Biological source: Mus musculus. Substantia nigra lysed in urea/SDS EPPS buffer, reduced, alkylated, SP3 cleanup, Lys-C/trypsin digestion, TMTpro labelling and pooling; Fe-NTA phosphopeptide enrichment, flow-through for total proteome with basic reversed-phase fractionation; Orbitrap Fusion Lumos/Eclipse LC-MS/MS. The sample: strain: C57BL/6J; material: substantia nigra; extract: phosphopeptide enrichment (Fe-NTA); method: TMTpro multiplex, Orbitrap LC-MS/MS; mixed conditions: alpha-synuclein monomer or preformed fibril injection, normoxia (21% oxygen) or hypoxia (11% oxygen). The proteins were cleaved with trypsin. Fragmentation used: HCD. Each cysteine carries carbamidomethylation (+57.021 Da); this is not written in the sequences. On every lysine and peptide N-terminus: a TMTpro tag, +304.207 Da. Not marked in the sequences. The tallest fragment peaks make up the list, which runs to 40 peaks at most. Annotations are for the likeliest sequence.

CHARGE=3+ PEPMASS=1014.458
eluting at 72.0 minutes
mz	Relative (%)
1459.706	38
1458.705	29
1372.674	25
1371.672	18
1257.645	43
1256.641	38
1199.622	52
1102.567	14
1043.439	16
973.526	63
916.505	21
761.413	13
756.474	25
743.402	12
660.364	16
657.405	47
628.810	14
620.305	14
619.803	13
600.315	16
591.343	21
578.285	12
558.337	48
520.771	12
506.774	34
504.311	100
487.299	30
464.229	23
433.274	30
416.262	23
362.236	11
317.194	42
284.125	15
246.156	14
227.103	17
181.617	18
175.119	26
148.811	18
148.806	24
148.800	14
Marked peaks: y1 at 175.119 | PE internal at 227.103 | y2 at 246.156 | GPE internal at 284.125 | y3 at 317.194 | b1 at 362.236 | y4 at 416.262 | b2 at 433.274 | y5 at 487.299 | b3 at 504.311 | y6 at 558.337 | b4 at 591.343 | y12++ at 600.315 | y7 at 657.405 | b5-H2O at 660.364 | y8 at 756.474 | b6-H2O at 761.413 | y9 at 916.505 | y10 at 973.526 | b8-H2O at 1043.439 | y11 at 1102.567 | y12 at 1199.622 | y13 at 1256.641 | y13 isotope at 1257.645 | y14 at 1371.672 | y14 isotope at 1372.674 | y15 at 1458.705 | y15 isotope at 1459.706
Peptide: GAASSTDS[Phospho]LDT[Phospho]LSN[Deamidated]GPEGCVVAAVAAR [fairly high]
Formula: C112[13C]7H200N32[15N]2O52P2S | Monoisotopic mass: 3040.3422 Da | Explained intensity: 81% | Bonds covered: 19 of 26 | Protein's organism: Mus musculus | Neutral mass: 3040.352 Da | Residues the ladder does not order: S5-L12